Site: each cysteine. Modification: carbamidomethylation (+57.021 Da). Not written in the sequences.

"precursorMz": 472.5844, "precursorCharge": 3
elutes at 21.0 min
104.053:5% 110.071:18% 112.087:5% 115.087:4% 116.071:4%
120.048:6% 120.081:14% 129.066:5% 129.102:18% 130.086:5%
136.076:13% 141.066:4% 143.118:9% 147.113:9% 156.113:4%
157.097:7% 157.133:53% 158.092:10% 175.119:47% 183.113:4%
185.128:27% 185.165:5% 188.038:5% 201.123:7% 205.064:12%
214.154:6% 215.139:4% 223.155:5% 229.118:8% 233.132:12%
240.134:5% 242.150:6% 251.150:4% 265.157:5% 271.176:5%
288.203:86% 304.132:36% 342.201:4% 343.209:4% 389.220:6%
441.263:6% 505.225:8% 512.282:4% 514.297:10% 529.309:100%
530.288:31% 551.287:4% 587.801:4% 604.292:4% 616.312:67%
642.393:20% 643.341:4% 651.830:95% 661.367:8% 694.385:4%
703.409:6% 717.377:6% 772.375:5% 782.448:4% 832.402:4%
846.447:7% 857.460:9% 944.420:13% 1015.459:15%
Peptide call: IAGDNAGRFPEIR, probability 0.99
PTMs: none; Molecular formula: C61H98N20O19; Error: -0.2 ppm; Explained intensity: 52%; Cleavages seen: 8 of 12; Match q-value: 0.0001; Protein match: Dihydrolipoyl dehydrogenase (Dihydrolipoamide dehydrogenase) (VSAL_I2712, B6EM33); Species: Aliivibrio salmonicida; Observed mass: 1414.731 Da; Stretches of unproven order: N5-R8, P10-E11
Marked peaks:
104.053:5% [?] 110.071:18% [?] 112.087:5% [imm R-NH3] 115.087:4% [?] 116.071:4% [?]
120.048:6% [?] 120.081:14% [imm F] 129.066:5% [int AG] 129.102:18% [?] 130.086:5% [?]
136.076:13% [?] 141.066:4% [?] 143.118:9% [?] 147.113:9% [?] 156.113:4% [?]
157.097:7% [?] 157.133:53% [a2] 158.092:10% [y1-NH3] 175.119:47% [y1] 183.113:4% [?]
185.128:27% [b2] 185.165:5% [?] 188.038:5% [?] 201.123:7% [?] 205.064:12% [?]
214.154:6% [a3] 215.139:4% [?] 223.155:5% [?] 229.118:8% [?] 233.132:12% [?]
240.134:5% [?] 242.150:6% [b3] 251.150:4% [?] 265.157:5% [?] 271.176:5% [y2-NH3]
288.203:86% [y2] 304.132:36% [?] 342.201:4% [?] 343.209:4% [?] 389.220:6% [?]
441.263:6% [?] 505.225:8% [?] 512.282:4% [?] 514.297:10% [y4] 529.309:100% [?]
530.288:31% [y9 2+] 551.287:4% [?] 587.801:4% [y10 2+] 604.292:4% [?] 616.312:67% [y11 2+]
642.393:20% [?] 643.341:4% [?] 651.830:95% [y12 2+] 661.367:8% [y5] 694.385:4% [?]
703.409:6% [?] 717.377:6% [?] 772.375:5% [?] 782.448:4% [?] 832.402:4% [?]
846.447:7% [?] 857.460:9% [y7-NH3] 944.420:13% [?] 1015.459:15% [?]
Likely interfering peptide: VGM[Oxidation]IPASVR [z=2] - b2 157.10, b3 304.13, y5 529.31, y6 642.39, y8 846.45

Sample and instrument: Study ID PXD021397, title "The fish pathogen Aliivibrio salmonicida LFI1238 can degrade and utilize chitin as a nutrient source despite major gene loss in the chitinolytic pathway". The sample was taken from Aliivibrio salmonicida LFI1238. Sample conditions: strain: LFI1238; medium: minimal medium with 1% beta-chitin as sole carbon source; time: mid-exponential phase. Digest: trypsin. Setup: Q Exactive, HCD.